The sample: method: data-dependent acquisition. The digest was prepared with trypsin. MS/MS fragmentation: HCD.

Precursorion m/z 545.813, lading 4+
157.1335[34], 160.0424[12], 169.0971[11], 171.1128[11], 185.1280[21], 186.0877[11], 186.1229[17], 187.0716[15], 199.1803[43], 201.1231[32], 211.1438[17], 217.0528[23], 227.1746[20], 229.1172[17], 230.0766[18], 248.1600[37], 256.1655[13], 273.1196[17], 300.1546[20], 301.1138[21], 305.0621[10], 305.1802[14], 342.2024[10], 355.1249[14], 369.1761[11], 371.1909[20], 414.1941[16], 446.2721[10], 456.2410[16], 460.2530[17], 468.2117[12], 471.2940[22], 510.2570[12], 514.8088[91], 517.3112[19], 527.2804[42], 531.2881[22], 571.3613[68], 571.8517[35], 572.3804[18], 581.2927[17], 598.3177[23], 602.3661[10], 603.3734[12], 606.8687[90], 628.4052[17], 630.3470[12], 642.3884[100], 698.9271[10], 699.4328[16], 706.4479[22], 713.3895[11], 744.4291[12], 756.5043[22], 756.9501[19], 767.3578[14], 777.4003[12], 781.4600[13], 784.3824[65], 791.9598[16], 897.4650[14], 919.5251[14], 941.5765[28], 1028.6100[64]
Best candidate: LLDNAAADLAAISGQK(cam)PLITK, doubtful or LLDNAAADLAAISGQKPLITK(cam), doubtful
Observed mass: 2179.223 Da
Matched peaks (top candidate):
- 248.1600: y2 +TK
- 756.5043: y6
- 941.5765: y8 +GQ
- 471.2940: y8²⁺
- 1028.6100: y9 +S
- 514.8088: y9²⁺
- 606.8687: y11²⁺ +AI
- 642.3884: y12²⁺ +A
- 698.9271: y13²⁺ +L
- 791.9598: y15²⁺ +AD
- 227.1746: b2 +LL
- 342.2024: b3 +D
- 456.2410: b4 +N
- 527.2804: b5 +A
- 598.3177: b6 +A
- 784.3824: b8 +AD
- 897.4650: b9 +L
- 510.2570: b5-NH3
- 581.2927: b6-NH3
- 767.3578: b8-NH3
- 199.1803: a2
- 157.1335: LA-CO internal
- 185.1280: LA internal
- 186.0877: NA internal
- 187.0716: AD internal
- 201.1231: IS internal
- 211.1438: PL internal
- 229.1172: LD internal
- 230.0766: DN internal
- 256.1655: LAA internal
- 273.1196: SGQ internal
- 300.1546: ADL internal
- 301.1138: DNA internal
- 371.1909: AADL internal
- 699.4328: y13²⁺+i